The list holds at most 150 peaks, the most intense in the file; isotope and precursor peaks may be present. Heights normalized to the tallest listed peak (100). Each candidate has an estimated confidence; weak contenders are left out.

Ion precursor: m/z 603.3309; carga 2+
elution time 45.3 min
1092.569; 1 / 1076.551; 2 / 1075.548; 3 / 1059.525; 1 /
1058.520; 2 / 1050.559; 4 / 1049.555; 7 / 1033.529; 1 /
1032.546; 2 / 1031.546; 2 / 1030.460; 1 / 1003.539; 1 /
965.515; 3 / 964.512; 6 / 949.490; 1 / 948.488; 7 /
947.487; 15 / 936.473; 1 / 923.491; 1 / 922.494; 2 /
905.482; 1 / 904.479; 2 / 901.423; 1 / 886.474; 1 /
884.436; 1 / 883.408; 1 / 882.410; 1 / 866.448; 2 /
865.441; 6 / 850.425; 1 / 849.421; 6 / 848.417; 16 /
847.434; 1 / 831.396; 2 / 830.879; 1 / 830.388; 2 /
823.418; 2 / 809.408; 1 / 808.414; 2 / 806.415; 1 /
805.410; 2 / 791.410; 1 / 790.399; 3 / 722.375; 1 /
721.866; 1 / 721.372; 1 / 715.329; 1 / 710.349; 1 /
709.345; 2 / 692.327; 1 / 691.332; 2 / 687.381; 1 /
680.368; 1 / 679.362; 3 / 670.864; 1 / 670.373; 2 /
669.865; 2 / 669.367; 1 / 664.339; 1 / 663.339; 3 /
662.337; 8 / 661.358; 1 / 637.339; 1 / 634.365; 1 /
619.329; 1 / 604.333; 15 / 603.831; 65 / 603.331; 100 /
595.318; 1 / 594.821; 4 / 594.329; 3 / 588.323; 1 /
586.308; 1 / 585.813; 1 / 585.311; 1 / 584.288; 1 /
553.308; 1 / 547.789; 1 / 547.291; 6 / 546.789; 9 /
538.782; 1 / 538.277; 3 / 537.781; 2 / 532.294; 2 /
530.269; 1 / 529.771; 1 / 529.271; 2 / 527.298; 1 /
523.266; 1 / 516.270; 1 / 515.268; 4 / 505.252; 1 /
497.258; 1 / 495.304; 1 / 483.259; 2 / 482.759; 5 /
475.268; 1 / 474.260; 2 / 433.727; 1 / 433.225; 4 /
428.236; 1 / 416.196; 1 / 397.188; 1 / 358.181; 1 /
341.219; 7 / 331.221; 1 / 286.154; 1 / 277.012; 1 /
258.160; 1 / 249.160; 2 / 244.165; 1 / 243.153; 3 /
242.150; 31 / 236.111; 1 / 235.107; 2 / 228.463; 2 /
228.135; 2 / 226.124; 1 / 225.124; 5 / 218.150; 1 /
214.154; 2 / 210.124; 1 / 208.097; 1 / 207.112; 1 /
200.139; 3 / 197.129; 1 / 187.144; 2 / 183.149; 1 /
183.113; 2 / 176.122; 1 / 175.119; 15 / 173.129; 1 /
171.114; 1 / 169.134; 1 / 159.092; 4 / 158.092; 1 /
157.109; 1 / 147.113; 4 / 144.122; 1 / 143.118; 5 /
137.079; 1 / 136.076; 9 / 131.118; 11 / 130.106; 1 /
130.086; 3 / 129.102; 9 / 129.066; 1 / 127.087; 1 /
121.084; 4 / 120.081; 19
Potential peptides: {"IQVWFSNRR": "high, 99%"}
PTMs: none
Formula: C55H84N18O13
Calculated mass: 1204.6465 Da
Precursor error: +0.6 ppm
Intensity explained: 74%
Bond coverage: 7 of 8
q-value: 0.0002
Protein match: Paired box protein Pax-6 (PAX6, P26367)
Position in protein: 254-262
Neutral mass: 1204.647 Da
Stretches of unproven order: S6-N7
Fragment matches:
120.081 → immonium F
121.084 → immonium F M+1
157.109 → y1-18
158.092 → y1-17
159.092 → immonium W
175.119 → y1
176.122 → y1 M+1
200.139 → internal QV-28
207.112 → internal FS-28
214.154 → a2
225.124 → b2-17
228.135 → internal QV
235.107 → internal FS
242.150 → b2
243.153 → b2 M+1
258.160 → internal VW-28
286.154 → internal VW
331.221 → y2
341.219 → b3
358.181 → internal SNR
428.236 → y3-17
433.225 → y6(2+)
433.727 → y6(2+) M+1
482.759 → y7(2+)
483.259 → y7(2+) M+1
505.252 → internal FSNR
515.268 → y4-17
516.270 → y4-17 M+1
527.298 → b4
532.294 → y4
537.781 → y8-18(2+)
538.277 → y8-17(2+)
538.782 → y8-17(2+) M+1
546.789 → y8(2+)
547.291 → y8(2+) M+1
547.789 → y8(2+) M+2
594.329 → prec-18(2+)
594.821 → prec-17(2+)
595.318 → prec-17(2+) M+1
603.331 → prec(2+)
603.831 → prec(2+) M+1
604.333 → prec(2+) M+2
661.358 → y5-18
662.337 → y5-17
663.339 → y5-17 M+1
664.339 → y5-17 M+2
679.362 → y5
680.368 → y5 M+1
847.434 → y6-18
848.417 → y6-17
849.421 → y6-17 M+1
850.425 → y6-17 M+2
865.441 → y6
866.448 → y6 M+1
947.487 → y7-17
948.488 → y7-17 M+1
949.490 → y7-17 M+2
964.512 → y7
965.515 → y7 M+1
1031.546 → b8
1032.546 → b8 M+1
1075.548 → y8-17
1076.551 → y8-17 M+1
1092.569 → y8

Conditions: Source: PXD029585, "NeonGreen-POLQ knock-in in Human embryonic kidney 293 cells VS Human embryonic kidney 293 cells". The sample material stems from Homo sapiens. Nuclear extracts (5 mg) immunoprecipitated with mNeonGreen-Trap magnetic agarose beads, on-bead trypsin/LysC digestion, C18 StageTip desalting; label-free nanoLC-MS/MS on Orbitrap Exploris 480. Conditions of this sample: strain: HEK-293T; material: nuclear extract; extract: mNeonGreen-Trap immunoprecipitation. The digest was prepared with trypsin. Mass spectrometer Orbitrap Exploris 480, fragmentation HCD.